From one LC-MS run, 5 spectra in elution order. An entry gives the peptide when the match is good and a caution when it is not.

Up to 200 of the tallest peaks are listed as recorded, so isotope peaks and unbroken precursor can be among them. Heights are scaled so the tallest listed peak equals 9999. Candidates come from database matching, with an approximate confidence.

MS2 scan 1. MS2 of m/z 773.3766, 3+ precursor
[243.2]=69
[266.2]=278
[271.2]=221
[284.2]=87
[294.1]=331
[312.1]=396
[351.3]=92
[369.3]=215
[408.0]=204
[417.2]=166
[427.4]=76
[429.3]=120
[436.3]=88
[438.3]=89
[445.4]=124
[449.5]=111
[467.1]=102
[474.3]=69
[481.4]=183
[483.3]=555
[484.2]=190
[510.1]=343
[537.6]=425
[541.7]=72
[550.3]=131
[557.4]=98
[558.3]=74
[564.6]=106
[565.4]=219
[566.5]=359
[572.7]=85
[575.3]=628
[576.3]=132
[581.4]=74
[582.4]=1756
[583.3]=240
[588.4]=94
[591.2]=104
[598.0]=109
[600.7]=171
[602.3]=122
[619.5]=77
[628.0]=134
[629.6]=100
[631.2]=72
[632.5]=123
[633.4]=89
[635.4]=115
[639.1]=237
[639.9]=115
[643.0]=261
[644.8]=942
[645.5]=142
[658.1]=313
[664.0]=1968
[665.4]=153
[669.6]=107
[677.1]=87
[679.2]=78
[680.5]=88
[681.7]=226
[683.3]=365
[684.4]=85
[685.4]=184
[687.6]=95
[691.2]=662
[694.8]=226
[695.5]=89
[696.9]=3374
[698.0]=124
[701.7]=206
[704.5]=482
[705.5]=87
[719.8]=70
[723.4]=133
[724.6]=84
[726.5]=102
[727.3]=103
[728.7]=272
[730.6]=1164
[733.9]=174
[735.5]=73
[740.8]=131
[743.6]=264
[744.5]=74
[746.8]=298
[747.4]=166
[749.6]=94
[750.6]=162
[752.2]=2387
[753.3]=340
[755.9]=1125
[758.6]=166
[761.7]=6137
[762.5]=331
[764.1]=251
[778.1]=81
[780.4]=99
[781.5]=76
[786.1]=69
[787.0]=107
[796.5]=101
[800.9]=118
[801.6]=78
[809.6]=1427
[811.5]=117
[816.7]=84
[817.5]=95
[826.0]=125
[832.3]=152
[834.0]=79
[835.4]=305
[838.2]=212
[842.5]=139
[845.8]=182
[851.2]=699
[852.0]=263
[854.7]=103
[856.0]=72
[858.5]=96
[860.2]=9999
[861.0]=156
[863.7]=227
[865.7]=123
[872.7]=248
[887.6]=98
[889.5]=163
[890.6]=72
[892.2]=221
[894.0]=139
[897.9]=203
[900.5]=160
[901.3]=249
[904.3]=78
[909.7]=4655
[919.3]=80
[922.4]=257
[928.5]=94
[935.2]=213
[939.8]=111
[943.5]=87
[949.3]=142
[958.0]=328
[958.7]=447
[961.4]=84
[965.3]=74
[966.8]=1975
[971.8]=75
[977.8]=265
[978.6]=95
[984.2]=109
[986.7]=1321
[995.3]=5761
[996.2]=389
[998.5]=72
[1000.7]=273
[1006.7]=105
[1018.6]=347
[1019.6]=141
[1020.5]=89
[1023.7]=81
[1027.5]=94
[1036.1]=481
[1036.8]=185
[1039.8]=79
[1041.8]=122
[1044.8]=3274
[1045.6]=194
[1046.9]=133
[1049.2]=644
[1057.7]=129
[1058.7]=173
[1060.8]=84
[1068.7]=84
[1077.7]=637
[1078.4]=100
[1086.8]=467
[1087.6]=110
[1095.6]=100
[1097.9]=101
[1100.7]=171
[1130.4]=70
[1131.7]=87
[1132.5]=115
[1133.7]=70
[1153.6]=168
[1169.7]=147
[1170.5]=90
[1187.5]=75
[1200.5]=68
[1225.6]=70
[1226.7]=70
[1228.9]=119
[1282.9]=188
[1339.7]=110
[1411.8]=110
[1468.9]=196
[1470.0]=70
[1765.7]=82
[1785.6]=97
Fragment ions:
575.3  y5
704.5  y6
1018.6  y8
566.5  y9 2+
694.8  y11 2+
752.2  y12 2+
809.6  y13 2+
860.2  y14 2+
909.7  y15 2+
966.8  y16 2+
644.8  y16 3+
995.3  y17 2+
664.0  y17 3+
1044.8  y18 2+
696.9  y18 3+
730.6  y19 3+
872.7  b15 2+
312.1  b3-H2O
369.3  b4-H2O
483.3  b5-H2O
683.3  b7-H2O
1077.7  b19-H2O 2+
582.4  b6-H2O or b15 3+
484.2  b5-H2O 13C
576.3  y5 13C
684.4  b7-H2O 13C
705.5  y6 13C
1019.6  y8 13C
Peptide call: ETVGNVTDNKELE(cam)KEGQQDK, long shot; ETVGNVTDNKELEK(cam)EGQQDK, long shot; ETVGNVTDNKE(cam)LEKEGQQDK, long shot; ETVGNVTDNK(cam)ELEKEGQQDK, long shot
Localization is not certain.

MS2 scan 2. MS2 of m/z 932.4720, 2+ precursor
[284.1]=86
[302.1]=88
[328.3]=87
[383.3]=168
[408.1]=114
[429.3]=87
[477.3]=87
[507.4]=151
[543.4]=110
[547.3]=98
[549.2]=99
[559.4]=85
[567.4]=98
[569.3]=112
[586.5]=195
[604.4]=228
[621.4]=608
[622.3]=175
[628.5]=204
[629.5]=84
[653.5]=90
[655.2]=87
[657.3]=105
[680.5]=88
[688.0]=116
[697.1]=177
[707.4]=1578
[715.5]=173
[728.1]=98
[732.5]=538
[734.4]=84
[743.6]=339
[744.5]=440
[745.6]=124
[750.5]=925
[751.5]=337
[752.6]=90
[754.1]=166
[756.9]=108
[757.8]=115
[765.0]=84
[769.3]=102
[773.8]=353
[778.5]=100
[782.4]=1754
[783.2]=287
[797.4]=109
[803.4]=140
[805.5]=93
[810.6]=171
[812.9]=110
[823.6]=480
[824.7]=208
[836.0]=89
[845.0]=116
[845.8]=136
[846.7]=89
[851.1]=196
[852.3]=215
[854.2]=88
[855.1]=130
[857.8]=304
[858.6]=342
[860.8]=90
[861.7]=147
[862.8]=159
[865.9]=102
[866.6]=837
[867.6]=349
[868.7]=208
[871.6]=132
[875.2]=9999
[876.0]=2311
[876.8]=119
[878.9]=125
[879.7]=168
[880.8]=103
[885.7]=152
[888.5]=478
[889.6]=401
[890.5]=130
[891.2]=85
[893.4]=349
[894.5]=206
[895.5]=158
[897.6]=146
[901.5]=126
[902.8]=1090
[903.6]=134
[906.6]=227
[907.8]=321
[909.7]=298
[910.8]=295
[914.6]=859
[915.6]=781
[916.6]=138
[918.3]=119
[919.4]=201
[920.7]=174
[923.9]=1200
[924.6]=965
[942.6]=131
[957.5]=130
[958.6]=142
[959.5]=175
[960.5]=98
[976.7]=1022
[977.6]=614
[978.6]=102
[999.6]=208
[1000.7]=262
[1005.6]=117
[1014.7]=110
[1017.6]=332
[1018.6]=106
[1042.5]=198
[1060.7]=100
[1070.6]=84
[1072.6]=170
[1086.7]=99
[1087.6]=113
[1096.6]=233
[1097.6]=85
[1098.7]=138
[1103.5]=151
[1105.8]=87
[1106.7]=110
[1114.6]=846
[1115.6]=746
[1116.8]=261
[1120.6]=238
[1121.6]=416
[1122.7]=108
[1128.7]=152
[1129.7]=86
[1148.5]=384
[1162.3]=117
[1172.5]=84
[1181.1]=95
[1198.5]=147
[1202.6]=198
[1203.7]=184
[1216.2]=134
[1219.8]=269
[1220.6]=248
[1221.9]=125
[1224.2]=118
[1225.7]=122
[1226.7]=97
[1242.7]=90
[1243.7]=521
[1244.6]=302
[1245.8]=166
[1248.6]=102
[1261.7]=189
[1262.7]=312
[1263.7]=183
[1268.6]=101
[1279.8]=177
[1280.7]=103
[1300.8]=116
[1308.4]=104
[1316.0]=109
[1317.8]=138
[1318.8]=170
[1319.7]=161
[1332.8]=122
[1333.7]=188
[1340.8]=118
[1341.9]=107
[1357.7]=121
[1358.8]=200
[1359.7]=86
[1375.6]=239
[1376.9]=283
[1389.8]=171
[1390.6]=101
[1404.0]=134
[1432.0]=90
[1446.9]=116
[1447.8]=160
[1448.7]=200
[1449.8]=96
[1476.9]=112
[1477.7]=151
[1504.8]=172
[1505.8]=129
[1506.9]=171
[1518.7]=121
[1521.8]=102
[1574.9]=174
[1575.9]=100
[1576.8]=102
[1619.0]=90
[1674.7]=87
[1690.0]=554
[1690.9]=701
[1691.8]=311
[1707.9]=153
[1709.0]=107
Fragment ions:
621.4  y4
750.5  y5
976.7  y7
782.4  y12 2+
875.2  y14 2+
888.5  b8
1114.6  b10
1243.7  b11
1690.0  b14
604.4  y4-NH3
1262.7  y9-NH3
1096.6  b10-H2O
923.9  p-H2O 2+
622.3  y4 13C
751.5  y5 13C
977.6  y7 13C
1244.6  b11 13C
1263.7  y9-NH3 13C
1690.9  b14 13C
Peptide call: DGEVALFRPEENFK(cam)R, very likely

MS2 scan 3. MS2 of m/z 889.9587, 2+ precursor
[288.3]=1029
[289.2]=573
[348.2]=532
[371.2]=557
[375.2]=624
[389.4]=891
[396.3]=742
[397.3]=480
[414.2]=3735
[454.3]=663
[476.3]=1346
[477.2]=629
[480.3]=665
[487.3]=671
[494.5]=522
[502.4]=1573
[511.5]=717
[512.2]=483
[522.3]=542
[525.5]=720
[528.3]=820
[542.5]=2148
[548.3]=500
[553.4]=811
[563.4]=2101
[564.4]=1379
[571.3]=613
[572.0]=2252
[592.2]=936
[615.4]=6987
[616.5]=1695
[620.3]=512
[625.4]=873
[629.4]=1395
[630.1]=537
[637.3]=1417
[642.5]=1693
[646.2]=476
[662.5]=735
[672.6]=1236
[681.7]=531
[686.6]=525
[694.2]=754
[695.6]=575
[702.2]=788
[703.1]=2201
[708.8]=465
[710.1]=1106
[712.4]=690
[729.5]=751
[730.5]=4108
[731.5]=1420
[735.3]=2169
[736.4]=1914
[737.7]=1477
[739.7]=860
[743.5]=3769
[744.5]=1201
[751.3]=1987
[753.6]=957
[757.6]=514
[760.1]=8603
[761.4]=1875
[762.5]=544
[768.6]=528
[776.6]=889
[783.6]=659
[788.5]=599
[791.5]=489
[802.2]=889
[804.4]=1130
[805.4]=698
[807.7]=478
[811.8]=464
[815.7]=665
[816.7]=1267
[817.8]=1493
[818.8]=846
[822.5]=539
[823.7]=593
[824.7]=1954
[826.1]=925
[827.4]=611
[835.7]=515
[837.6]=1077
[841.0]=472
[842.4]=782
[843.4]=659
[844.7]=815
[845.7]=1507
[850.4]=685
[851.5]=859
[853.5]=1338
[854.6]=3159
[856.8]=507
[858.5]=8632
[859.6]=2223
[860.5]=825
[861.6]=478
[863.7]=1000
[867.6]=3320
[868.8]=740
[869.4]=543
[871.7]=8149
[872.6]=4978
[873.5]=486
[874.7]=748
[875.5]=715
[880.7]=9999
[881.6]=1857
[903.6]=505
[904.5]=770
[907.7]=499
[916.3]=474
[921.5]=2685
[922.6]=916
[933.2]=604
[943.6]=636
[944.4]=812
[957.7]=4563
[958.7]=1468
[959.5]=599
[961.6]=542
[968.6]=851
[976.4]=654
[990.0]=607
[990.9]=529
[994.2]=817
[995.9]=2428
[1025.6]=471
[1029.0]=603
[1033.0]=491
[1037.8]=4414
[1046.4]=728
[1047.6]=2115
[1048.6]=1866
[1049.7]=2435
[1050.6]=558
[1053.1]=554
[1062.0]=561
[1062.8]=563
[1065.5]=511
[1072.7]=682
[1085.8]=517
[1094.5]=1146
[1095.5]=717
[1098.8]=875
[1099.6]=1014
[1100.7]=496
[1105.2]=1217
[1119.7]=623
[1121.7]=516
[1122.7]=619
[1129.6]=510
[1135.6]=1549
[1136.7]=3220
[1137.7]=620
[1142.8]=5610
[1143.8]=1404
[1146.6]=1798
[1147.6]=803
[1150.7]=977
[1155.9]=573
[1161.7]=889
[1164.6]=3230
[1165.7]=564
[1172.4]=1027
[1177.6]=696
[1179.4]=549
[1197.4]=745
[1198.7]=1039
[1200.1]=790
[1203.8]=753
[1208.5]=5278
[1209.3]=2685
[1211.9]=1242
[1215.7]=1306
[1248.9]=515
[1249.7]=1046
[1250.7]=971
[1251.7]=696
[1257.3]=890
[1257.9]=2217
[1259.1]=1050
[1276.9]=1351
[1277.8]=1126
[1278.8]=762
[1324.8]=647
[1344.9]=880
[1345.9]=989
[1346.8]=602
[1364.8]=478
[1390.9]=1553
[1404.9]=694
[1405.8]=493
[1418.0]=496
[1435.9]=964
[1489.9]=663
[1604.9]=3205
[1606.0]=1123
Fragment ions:
389.4  y3
502.4  y4
615.4  y5
730.5  y6
858.5  y7
957.7  y8
1142.8  y9
572.0  y9 2+
1257.9  y10
1404.9  y11
703.1  y11 2+
760.1  y12 2+
824.7  y13 2+
375.2  b3
522.3  b4
637.3  b5
822.5  b6
921.5  b7
1049.7  b8
1164.6  b9
1390.9  b11
1489.9  b12
1604.9  b13
620.3  b5-NH3
804.4  b6-H2O
903.6  b7-H2O
904.5  b7-NH3
1146.6  b9-H2O
1249.7  a10
880.7  p-H2O 2+
616.5  y5 13C
731.5  y6 13C
859.6  y7 13C
922.6  b7 13C
958.7  y8 13C
1050.6  b8 13C
1143.8  y9 13C
1165.7  b9 13C
1259.1  y10 13C
1405.8  y11 13C
1606.0  b13 13C
Peptide call: MENFDK(cam)VKDIIVDR, very likely

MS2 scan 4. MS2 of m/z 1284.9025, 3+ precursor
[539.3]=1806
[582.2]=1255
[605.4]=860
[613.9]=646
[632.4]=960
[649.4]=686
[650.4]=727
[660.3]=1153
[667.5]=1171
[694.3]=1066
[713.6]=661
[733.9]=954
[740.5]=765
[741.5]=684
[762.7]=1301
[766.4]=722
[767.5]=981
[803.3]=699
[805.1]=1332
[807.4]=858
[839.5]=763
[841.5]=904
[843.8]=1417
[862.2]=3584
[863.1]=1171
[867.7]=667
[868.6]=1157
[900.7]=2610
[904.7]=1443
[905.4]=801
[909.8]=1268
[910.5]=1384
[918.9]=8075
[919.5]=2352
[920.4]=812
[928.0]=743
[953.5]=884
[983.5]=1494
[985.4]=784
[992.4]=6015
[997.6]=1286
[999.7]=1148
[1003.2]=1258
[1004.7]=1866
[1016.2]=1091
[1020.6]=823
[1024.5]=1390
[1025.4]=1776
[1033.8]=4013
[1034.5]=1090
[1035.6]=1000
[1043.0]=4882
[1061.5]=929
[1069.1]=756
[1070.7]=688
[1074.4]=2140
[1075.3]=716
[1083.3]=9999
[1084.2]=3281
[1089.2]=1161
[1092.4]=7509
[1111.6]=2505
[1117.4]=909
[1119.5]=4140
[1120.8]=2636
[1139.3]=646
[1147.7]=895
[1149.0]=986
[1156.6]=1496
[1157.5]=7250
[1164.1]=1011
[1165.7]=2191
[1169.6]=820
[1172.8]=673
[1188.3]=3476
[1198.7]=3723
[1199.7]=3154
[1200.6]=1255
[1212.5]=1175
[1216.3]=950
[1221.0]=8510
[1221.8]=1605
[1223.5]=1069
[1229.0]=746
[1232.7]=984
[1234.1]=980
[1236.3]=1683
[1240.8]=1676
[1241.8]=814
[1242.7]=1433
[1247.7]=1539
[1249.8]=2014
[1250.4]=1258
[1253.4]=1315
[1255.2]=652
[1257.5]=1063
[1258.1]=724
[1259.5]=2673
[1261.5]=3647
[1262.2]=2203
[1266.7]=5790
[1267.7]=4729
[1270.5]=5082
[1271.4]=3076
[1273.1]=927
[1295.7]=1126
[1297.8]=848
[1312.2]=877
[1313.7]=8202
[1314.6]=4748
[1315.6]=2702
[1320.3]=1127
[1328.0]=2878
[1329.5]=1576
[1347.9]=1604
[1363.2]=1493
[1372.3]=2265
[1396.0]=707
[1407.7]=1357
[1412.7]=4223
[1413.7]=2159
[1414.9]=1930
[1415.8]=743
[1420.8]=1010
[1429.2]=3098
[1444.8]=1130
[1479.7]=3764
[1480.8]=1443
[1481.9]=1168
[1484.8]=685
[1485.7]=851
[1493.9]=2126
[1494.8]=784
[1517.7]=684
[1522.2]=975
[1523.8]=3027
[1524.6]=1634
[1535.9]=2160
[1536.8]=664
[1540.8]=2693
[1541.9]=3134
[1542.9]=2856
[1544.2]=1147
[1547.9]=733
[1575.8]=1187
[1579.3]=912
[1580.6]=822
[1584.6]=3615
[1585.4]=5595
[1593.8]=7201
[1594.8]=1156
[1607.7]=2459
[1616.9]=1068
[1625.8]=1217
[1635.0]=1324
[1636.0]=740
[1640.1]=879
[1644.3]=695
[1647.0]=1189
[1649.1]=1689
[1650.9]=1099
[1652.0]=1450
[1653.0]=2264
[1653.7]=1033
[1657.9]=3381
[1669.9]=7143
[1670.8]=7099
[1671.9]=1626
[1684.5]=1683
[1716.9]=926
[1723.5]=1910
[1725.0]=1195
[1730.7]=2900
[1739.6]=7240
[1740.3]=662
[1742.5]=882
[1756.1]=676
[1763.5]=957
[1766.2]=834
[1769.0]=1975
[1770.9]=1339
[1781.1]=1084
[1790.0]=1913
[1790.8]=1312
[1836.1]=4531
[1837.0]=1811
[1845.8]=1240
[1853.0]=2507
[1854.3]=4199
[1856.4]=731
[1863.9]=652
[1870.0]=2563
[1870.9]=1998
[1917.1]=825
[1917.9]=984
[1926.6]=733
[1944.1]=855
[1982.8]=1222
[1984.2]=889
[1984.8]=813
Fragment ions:
539.3  y4
667.5  y5
766.4  y6
867.7  y7
1111.6  y9
1198.7  y10
1313.7  y11
1412.7  y12
1540.8  y13
1669.9  y14
1769.0  y15
1870.0  y16
1684.5  y29 2+
694.3  b6
841.5  b7
1119.5  b9
1479.7  b13
740.5  b13 2+
805.1  b14 2+
918.9  b16 2+
992.4  b17 2+
1043.0  b18 2+
1092.4  b19 2+
1157.5  b20 2+
1221.0  b21 2+
1270.5  b22 2+
1429.2  b25 2+
1493.9  b26 2+
1544.2  b27 2+
1593.8  b28 2+
1657.9  b29 2+
1739.6  b30 2+
1790.0  b31 2+
649.4  y5-H2O
650.4  y5-NH3
1295.7  y11-H2O
1523.8  y13-NH3
605.4  b5-H2O
1484.8  b26-H2O 2+
1199.7  y10 13C
1314.6  y11 13C
1413.7  y12 13C
1480.8  b13 13C
1524.6  y13-NH3 13C
1541.9  y13 13C
1670.8  y14 13C
1870.9  y16 13C
Peptide call: HQYGHAFYDSASDQ(deam)DIFTVEQVDSDETVQYTQK, likely; HQ(deam)YGHAFYDSASDQDIFTVEQVDSDETVQYTQK, long shot
Localization is not certain.

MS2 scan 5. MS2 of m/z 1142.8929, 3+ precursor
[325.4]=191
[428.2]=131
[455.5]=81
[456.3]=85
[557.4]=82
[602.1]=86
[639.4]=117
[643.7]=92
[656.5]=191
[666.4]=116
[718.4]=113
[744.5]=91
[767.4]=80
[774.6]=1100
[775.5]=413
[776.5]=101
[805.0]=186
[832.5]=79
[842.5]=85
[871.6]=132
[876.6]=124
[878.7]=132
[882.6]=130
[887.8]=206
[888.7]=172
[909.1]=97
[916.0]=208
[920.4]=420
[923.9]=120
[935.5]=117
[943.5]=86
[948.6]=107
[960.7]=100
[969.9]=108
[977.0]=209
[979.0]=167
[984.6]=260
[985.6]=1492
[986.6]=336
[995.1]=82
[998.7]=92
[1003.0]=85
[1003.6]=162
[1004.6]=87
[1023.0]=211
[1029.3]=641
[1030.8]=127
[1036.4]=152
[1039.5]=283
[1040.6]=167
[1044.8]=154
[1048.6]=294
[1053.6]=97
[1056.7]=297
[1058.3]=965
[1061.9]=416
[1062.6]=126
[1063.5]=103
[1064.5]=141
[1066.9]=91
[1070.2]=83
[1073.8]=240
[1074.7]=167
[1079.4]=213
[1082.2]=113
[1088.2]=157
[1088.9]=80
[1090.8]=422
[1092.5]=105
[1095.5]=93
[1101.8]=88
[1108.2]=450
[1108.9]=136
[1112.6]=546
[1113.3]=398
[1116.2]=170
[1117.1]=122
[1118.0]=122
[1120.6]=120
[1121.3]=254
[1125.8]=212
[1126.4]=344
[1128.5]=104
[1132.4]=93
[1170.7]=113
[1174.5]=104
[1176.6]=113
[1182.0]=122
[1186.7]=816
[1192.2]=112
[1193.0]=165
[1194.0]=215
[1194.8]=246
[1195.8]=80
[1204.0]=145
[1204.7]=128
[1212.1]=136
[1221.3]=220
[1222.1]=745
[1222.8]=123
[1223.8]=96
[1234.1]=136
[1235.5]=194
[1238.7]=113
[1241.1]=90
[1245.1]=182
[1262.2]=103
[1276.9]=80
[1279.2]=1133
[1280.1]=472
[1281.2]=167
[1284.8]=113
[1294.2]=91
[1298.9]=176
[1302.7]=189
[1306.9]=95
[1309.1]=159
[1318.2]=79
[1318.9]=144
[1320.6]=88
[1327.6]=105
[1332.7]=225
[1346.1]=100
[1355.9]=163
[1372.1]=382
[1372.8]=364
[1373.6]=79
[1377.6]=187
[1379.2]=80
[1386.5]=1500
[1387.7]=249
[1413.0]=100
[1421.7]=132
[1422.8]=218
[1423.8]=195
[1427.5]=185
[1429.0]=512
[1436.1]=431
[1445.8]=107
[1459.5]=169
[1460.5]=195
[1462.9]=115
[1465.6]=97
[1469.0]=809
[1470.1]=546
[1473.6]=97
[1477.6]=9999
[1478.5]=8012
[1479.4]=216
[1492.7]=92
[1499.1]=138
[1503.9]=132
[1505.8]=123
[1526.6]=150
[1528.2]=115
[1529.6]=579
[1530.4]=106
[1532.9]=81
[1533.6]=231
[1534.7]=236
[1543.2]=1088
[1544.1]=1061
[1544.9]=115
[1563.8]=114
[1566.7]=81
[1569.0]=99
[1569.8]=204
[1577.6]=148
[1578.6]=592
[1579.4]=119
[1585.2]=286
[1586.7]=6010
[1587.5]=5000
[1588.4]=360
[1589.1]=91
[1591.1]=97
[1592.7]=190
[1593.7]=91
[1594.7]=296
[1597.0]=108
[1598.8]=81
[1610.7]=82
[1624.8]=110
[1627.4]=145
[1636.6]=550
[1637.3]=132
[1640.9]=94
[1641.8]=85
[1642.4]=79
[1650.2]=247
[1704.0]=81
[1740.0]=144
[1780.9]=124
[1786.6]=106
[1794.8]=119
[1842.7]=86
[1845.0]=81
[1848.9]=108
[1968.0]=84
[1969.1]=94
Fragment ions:
774.6  y7
1073.8  y10
1112.6  y19 2+
1429.0  y24 2+
1477.6  y25 2+
1543.2  y26 2+
1586.7  y27 2+
1058.3  y27 3+
985.6  b8
1332.7  b11
1221.3  b20 2+
1469.0  y25-NH3 2+
775.5  y7 13C
1074.7  y10 13C
Peptide call: (cam)-VVSMPNWNAFEQQSEEYKESVIPSSVTKR, likely

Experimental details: organism=Staphylococcus aureus subsp. aureus str. Newman. Experimental condition: strain: Newman; material: cells; medium: chemically defined medium without methionine; treatment: methionine addition after methionine deprivation; dose: 10 mM methionine; time: 240 min after methionine addition; method: Orbitrap Elite, label-free. The enzyme used for digestion was trypsin. Peptides were fragmented with CID. Fragment masses are of low resolution, good to about 0.5 m/z.